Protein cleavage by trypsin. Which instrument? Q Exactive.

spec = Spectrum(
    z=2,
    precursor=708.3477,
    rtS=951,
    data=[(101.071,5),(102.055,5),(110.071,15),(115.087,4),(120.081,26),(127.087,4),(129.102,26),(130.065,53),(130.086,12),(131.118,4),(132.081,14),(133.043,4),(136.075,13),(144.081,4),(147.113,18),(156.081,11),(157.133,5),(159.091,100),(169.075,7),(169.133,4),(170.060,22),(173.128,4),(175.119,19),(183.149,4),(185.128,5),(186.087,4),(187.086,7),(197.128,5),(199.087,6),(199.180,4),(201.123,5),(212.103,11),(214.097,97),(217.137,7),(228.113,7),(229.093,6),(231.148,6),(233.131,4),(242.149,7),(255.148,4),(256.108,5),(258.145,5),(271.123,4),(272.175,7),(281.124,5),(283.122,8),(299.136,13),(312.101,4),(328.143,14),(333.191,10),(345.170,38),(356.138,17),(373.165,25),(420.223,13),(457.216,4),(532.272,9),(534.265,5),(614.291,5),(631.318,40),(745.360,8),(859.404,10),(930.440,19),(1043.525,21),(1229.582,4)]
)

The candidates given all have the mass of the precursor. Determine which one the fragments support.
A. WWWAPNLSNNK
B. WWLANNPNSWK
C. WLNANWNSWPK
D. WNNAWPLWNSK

Candidate B. The b and y ions that match come to 4 for A, 10 for B, 3 for C and 3 for D.

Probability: 99%
Fragment annotation: 129.102 is y1-H2O+, 130.086 is y1-NH3+, 147.113 is y1+, 159.091 is imm(W), 281.124 is int(PNS-H2O), 299.136 is int(PNS), 333.191 is y2+, 345.170 is a2+, 373.165 is b2+, 420.223 is y3+, 534.265 is y4+, 614.291 is y5-NH3+, 631.318 is y5+, 745.360 is y6+, 859.404 is y7+, 930.440 is y8+, 1043.525 is y9+